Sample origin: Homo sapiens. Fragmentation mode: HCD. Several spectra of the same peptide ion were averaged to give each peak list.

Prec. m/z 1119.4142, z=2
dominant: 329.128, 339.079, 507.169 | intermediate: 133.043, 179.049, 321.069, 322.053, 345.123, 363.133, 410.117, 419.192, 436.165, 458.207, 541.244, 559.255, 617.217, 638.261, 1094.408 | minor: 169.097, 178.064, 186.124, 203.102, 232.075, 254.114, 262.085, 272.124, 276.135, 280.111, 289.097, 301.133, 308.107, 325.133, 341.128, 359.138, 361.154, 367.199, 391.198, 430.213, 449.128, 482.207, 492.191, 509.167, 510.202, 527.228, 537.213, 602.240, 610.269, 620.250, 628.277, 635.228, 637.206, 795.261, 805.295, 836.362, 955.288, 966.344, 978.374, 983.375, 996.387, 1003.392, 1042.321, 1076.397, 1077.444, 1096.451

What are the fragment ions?
179.049: y_1; 339.079: y_2; 410.117: y_3; 507.169: y_4; 635.228: y_5; 795.261: y_6; 955.288: y_7; 1042.321: y_8; 203.102: b_2; 363.133: b_3; 510.202: b_4; 638.261: b_5; 836.362: b_7; 996.387: b_8; 321.069: y_2-18; 345.123: b_3-18; 492.191: b_4-18; 620.250: b_5-18; 978.374: b_8-18; 1077.444: b_9-18; 482.207: a_4; 610.269: a_5; 169.097: PA internal; 232.075: AC[+57.0215] internal; 262.085: TC[+57.0215] internal; 276.135: FQ internal; 280.111: C[+57.0215]F-28 internal; 289.097: C[+57.0215]Q internal; 308.107: C[+57.0215]F internal; 329.128: PAC[+57.0215] internal; 341.128: PTC[+57.0215]-18 internal; 359.138: PTC[+57.0215] internal; 361.154: TC[+57.0215]V internal; 436.165: C[+57.0215]FQ internal; 449.128: C[+57.0215]C[+57.0215]Q internal; 458.207: PTC[+57.0215]V internal; 537.213: TC[+57.0215]FQ internal; 559.255: PTC[+57.0215]VT internal; 133.043: Imm-C(cam)

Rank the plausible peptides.
TTC[+57.0215]FQPTC[+57.0215]VTSC[+57.0215]C[+57.0215]QPAC[+57.0215]C[+57.0215] - confident, 99%

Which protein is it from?
Keratin-associated protein 9-7 (KRTAP9-7, A8MTY7), residues 152 to 169.